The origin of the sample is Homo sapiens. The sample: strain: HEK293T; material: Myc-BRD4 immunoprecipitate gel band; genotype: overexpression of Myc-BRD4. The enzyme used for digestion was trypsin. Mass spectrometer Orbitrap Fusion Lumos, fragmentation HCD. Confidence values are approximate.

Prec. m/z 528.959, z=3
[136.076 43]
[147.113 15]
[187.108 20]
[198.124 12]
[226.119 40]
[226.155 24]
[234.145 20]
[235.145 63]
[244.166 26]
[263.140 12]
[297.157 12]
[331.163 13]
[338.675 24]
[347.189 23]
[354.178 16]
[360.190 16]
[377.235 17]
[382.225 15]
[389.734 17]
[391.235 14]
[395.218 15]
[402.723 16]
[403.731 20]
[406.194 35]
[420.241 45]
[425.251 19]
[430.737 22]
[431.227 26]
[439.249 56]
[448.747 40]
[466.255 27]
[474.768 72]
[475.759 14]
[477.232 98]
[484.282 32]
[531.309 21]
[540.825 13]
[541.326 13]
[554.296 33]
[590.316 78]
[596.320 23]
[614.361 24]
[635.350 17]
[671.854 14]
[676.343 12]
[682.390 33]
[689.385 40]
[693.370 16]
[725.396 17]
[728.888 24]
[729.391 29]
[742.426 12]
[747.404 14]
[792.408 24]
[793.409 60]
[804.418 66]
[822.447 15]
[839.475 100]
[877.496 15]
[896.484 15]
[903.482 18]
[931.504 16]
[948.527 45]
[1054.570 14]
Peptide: KPQAEKVDVIAGS(fo)SK
Confidence: fair, 80%
Alternatives: KPQAEKVDVIAGSS(fo)K (speculative, 5%)
The peaks do not settle the modification site.
Organism: Homo sapiens
Fragment assignments (best match): {"y1": 147.113, "y2": 234.145, "y4": 406.194, "y5": 477.232, "y6": 590.316, "y7": 689.385, "y8": 804.418, "y9": 903.482, "y14^2+": 728.888, "b2": 226.155, "b4": 425.251, "b5": 554.296, "b6": 682.390, "b7^2+": 391.235, "b8": 896.484, "b8^2+": 448.747, "y3-18": 331.163, "y13-17^2+": 671.854, "b7-18^2+": 382.225, "internal PQA": 297.157, "y14^2+ isotope": 729.391}